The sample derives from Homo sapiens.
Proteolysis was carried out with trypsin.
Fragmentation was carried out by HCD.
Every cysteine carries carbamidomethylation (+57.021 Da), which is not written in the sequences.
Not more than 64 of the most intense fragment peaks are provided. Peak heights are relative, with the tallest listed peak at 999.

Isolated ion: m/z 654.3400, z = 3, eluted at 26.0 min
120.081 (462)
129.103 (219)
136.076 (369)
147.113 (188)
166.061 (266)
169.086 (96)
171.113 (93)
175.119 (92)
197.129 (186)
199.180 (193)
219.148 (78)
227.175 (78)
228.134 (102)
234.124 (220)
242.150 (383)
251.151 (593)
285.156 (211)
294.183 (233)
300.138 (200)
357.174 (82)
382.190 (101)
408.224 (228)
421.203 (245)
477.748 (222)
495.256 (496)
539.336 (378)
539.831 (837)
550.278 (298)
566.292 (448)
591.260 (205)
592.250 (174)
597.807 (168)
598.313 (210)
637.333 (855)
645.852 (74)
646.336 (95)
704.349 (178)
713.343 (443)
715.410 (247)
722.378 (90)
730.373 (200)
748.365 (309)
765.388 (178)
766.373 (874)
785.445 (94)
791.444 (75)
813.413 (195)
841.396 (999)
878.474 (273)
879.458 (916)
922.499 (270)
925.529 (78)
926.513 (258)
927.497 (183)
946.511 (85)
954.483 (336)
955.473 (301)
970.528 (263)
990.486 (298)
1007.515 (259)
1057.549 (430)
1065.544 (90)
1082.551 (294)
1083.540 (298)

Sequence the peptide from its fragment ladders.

The precursor at m/z 654.3400, charge 3+, has a neutral mass of 1959.998 Da.

The y series is read from the C-terminus and starts from water plus a proton (19.018):
y1 147.113: +128.095 = K
y2 294.183: +147.070 = F
y3 408.224: +114.041 = N
y4 495.256: +87.032 = S
y5 566.292: +71.036 = A
y6 637.333: +71.041 = A
y7 766.373: +129.040 = perhaps E
y8 879.458: +113.085 = L/I
y9 1007.515: +128.057 = Q
Spacing between the final y ion and MH+: 953.49 = a gap of unknown composition

Start at 1.007 (a proton) and follow the b series from the N-terminus:
b2 251.151: +250.144 = possibly H + L/I
b 550.278: +299.127 = a gap of unknown composition
b 713.343: +163.065 = Y
b 841.396: +128.053 = Q
b 954.483: +113.087 = L/I
b 1082.551: +128.068 = Q

So far the sequence reads [gap 250.144][gap 299.127]YQLQL[gap 129.040]AASNFK, with masses in place of the unread parts. Each L may be isoleucine.

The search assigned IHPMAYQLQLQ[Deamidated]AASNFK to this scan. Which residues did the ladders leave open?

250.144 Da is IH, whose residues add up to 250.143.
299.127 Da is PMA, whose residues add up to 299.130.
129.040 Da is Q[Deamidated], whose residues add up to 129.043.
Calculated mass 1959.988 Da; observed 1959.998 Da.

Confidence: confident
Ions assigned:
b(7)	841.396
y(8)	879.458
y(7)	766.373
y(6)	637.333
b(2)	251.151
y(4)	495.256
immonium F	120.081
y(5)	566.292
b(6)	713.343
internal QL	242.150
immonium Y	136.076
b(8)	954.483
y(7)-H2O	748.365
b(5)	550.278
y(9)-NH3	990.486
b(9)	1082.551
y(9)	1007.515
b(7)^2	421.203
y(2)	294.183
y(3)	408.224
b(8)^2	477.748
y(1)-H2O	129.103
b(10)^2	598.313
internal PMAYQ	591.260
internal PMA	300.138
a(7)	813.413
y(1)	147.113
b(6)^2	357.174